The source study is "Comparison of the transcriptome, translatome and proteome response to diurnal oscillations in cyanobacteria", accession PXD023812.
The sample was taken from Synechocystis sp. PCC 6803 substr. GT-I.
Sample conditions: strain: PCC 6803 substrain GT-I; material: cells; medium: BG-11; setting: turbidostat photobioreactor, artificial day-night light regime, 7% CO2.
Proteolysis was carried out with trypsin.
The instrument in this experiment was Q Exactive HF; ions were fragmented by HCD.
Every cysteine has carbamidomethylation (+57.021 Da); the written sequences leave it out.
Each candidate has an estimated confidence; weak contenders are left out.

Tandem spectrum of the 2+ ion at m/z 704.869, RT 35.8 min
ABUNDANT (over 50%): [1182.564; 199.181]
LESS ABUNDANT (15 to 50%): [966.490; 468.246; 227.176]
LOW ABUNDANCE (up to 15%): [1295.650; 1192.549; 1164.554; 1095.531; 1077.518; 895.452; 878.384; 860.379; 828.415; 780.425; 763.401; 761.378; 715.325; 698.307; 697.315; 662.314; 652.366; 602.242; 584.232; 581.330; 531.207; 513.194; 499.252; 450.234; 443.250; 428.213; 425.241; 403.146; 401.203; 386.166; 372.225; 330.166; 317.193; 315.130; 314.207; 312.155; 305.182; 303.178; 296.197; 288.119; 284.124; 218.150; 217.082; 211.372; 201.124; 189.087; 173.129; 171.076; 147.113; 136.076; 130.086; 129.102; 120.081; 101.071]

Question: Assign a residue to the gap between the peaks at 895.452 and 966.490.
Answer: Observed difference: 71.038. Matching residue: alanine (A). Residue mass: 71.037.

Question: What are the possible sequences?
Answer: IISEADQALYSAK (99%)

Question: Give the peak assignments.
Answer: 101.071 (Q immonium); 129.102 (y1-H2O); 130.086 (y1-NH3); 136.076 (Y immonium); 147.113 (y1); 189.087 (SE-CO internal); 199.181 (a2); 201.124 (y2-NH3); 217.082 (SE internal); 218.150 (y2); 227.176 (b2); 288.119 (SEA internal); 296.197 (b3-H2O); 305.182 (y3); 312.155 (ISE-H2O internal); 314.207 (b3); 315.130 (ADQ internal); 330.166 (ISE internal); 386.166 (ADQA internal); 401.203 (ISEA internal); 403.146 (SEAD internal); 425.241 (b4-H2O); 428.213 (DQAL internal); 443.250 (b4); 450.234 (y4-H2O); 468.246 (y4); 581.330 (y5); 652.366 (y6); 763.401 (y7-NH3); 780.425 (y7); 828.415 (b8); 895.452 (y8); 966.490 (y9); 1077.518 (y10-H2O); 1095.531 (y10); 1164.554 (y11-H2O); 1182.564 (y11); 1295.650 (y12)

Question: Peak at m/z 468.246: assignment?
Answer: m/z 468.246 is due to y4, that is, the last 4 residues (YSAK), charge 1+.

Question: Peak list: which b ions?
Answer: b2, b3, b4 and b8.